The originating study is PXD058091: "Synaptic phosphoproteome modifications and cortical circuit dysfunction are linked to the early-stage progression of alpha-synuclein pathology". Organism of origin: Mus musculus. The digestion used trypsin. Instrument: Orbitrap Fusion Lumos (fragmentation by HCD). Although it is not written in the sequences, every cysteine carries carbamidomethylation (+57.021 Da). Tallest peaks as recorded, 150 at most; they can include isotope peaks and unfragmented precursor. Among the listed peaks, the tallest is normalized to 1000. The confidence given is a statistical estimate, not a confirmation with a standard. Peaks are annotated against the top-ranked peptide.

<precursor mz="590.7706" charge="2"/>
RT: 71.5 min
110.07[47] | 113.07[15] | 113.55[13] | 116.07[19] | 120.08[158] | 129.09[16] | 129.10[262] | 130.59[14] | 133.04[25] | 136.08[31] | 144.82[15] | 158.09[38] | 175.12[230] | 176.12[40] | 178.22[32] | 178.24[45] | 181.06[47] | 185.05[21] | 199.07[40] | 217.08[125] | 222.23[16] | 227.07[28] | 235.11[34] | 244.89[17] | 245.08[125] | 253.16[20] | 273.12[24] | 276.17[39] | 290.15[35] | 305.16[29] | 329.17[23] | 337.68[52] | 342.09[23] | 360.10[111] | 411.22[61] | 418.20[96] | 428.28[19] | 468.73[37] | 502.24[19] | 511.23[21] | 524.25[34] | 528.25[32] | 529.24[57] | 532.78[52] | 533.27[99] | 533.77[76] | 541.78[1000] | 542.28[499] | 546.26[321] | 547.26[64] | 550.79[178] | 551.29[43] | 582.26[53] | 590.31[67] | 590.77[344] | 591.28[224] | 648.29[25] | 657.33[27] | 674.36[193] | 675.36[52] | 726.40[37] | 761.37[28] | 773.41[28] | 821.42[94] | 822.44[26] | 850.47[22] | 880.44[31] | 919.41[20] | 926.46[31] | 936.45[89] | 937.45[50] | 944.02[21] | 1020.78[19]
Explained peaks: 120.08 imm. F | 158.09 y1-NH3 | 175.12 y1 | 217.08 a2 | 227.07 b2-H2O | 245.08 b2 | 273.12 y2-NH3 | 276.17 int(FK) | 290.15 y2 | 329.17 y5-NH3++ | 337.68 y5++ | 342.09 b3-H2O | 360.10 b3 | 411.22 y6++ | 418.20 y3 | 468.73 y7++ | 524.25 y8-H2O++ | 528.25 y4-H2O | 529.24 y4-NH3 | 546.26 y4 | 582.26 prec-NH3++ | 657.33 y5-NH3 | 674.36 y5 | 675.36 y5 iso1 | 821.42 y6 | 936.45 y7 | 937.45 y7 iso1
Top candidate: DEDFKQQDR
Est. probability: 90%
Mods: none
Monoisotopic mass: 1179.5156 Da
Matched intensity: 37%
Termini: one end was not made by the enzyme
Residues whose order the peaks leave open: D1-E2